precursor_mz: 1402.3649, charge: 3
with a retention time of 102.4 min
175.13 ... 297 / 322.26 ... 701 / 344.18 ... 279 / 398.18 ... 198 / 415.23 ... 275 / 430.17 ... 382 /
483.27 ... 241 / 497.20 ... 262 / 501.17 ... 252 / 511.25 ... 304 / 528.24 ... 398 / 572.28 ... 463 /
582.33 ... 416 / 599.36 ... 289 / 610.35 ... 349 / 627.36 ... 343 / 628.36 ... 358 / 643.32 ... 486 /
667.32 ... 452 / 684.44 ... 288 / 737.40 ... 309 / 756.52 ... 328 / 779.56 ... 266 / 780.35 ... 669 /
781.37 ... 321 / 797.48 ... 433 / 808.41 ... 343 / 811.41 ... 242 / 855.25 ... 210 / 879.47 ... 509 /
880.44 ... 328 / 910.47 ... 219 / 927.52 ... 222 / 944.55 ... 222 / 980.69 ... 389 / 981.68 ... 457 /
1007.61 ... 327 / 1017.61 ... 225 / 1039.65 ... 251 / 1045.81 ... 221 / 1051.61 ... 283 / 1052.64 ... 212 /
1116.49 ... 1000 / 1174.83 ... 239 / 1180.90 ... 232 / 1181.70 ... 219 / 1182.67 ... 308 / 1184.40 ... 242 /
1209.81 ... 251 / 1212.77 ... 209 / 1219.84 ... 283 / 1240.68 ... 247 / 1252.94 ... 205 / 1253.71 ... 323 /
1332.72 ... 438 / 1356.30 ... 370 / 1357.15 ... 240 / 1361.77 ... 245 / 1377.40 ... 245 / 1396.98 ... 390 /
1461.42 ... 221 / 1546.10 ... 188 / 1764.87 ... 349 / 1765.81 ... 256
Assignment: LAGGNDVGIFVAGIQEGTSAEQEGLQ[+0.9840]EGDQILKVNTQDFR - uncertain; or LAGGNDVGIFVAGIQEGTSAEQ[+0.9840]EGLQEGDQILKVNTQDFR - outside chance; or LAGGNDVGIFVAGIQEGTSAEQEGLQEGDQILKVNTQDFR via the M+1 peak - outside chance; or LAGGNDVGIFVAGIQEGTSAEQEGLQEGDQ[+0.9840]ILKVNTQDFR - outside chance
Protein match: Tight junction protein 2 (Tjp2, Q9Z0U1)
Organism: Mus musculus
Neutral mass: 4204.073 Da
Annotated peaks (top candidate):
m/z 175.13: y1
m/z 322.26: y2
m/z 780.35: y6
m/z 879.47: y7
m/z 1007.61: y8
m/z 1361.77: y11
m/z 981.68: y17 2+
m/z 1253.71: y22 2+
m/z 1332.72: y24 2+
m/z 1461.42: y26 2+
m/z 1546.10: y28 2+
m/z 528.24: b6
m/z 627.36: b7
m/z 684.44: b8
m/z 797.48: b9
m/z 944.55: b10
m/z 511.25: b6-NH3
m/z 610.35: b7-NH3
m/z 667.32: b8-NH3
m/z 927.52: b10-NH3
m/z 1356.30: b28-H2O 2+
m/z 599.36: a7
m/z 1174.83: y20 2+ or y32 3+
m/z 781.37: y6 iso1
m/z 880.44: y7 iso1

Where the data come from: Derived from Mus musculus. Conditions of this sample: strain: TX1072 female embryonic stem cell line or derived clone; material: embryonic stem cell nuclear extract; extract: anti-FLAG immunoprecipitation, on-bead digest. Protein digestion was performed with trypsin. Run on Orbitrap Fusion, fragmented with HCD. Fragment masses are of low resolution, good to about 0.5 m/z.